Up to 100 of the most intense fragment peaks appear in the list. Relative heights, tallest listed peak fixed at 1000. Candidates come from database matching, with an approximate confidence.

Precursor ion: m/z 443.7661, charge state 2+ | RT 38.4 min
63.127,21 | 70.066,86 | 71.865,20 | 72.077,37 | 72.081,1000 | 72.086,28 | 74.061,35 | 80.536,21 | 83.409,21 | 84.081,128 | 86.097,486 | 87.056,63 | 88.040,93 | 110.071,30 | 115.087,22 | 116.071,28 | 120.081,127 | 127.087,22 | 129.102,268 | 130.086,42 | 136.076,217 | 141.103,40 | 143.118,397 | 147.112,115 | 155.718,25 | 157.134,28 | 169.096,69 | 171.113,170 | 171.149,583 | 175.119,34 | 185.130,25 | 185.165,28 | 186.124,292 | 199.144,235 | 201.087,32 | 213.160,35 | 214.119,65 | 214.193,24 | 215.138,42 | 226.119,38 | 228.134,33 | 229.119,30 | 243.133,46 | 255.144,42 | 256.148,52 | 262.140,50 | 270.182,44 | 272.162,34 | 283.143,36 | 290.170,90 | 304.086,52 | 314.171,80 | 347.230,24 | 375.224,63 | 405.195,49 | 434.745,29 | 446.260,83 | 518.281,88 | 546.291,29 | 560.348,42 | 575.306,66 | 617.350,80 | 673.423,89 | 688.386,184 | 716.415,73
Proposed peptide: VVIEALDK - 99%
Chemical formula: C40H71N9O13 | Calculated monoisotopic mass: 885.5171 Da | Mass error: +0.6 ppm | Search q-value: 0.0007 | Measured neutral mass: 885.518 Da | Stretches of unproven order: none
Identified fragments: 72.08 [imm(V)] | 84.08 [imm(K-NH3)] | 86.10 [imm(L/I)] | 88.04 [imm(D)] | 129.10 [y1-H2O] | 130.09 [y1-NH3] | 147.11 [y1] | 157.13 [internal AL-CO] | 171.15 [a2] | 185.13 [internal AL] | 185.17 [internal VI-CO] | 199.14 [b2] | 201.09 [internal EA] | 213.16 [internal VI] | 215.14 [internal IE-CO] | 229.12 [internal LD] | 243.13 [internal IE] | 262.14 [y2] | 314.17 [internal IEA] | 375.22 [y3] | 446.26 [y4] | 575.31 [y5] | 688.39 [y6]

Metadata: In terms of species, the sample is from Maribacter sp. MAR_2009_72. Recorded for this sample: strain: MAR_2009_72 (DSM 29384); material: cells; medium: HaHa_100V with 0.3 g/L casamino acids; treatment: galactose; dose: 2 g/L; time: harvest at OD600 0.25. The peptides come from proteins digested with trypsin. Instrument = Q Exactive HF; fragmentation = HCD.